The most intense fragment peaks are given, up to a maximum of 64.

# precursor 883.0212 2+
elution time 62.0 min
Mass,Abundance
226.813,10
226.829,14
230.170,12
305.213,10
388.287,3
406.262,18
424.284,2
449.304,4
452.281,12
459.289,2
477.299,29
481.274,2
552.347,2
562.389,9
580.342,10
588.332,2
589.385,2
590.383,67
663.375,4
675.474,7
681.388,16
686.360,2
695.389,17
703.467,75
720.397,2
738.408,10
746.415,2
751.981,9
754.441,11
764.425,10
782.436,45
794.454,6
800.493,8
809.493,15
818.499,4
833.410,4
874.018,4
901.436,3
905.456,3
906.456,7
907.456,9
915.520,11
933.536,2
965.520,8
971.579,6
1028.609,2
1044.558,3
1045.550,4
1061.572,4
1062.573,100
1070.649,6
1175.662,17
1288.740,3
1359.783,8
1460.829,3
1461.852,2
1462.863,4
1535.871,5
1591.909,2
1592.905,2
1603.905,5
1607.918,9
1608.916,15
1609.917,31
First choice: (tmtpro)-TAIIPGNVK(tmtpro)DE - 0.99
PTMs: a TMTpro tag on the N-terminus and a TMTpro tag on K9; Theoretical neutral mass: 1764.0278 Da; Precursor error: +0.0 ppm; Explained intensity: 61%; Bond coverage: 9 of 10; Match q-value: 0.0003; Order not shown by the fragments: G6-N7
Identified fragments: 695.389 -> y_3+; 794.454 -> y_4+; 965.520 -> y_6+; 1062.573 -> y_7+; 1175.662 -> y_8+; 588.332 -> y_8++; 1288.740 -> y_9+; 1359.783 -> y_10+; 406.262 -> b_1+; 477.299 -> b_2+; 590.383 -> b_3+; 703.467 -> b_4+; 971.579 -> b_7+; 1070.649 -> b_8+; 751.981 -> b_9++; 809.493 -> b_10++; 1044.558 -> y_7-H2O+; 1045.550 -> y_7-NH3+; 459.289 -> b_2-H2O+; 800.493 -> b_10-H2O++; 449.304 -> a_2+; 562.389 -> a_3+; 675.474 -> a_4+; 874.018 -> precursor-H2O++; 915.520 -> int PGNVK(tmtpro)D; 305.213 -> whole tag

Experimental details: Enzymatic digestion was performed using trypsin. Instrument | Orbitrap Fusion Lumos.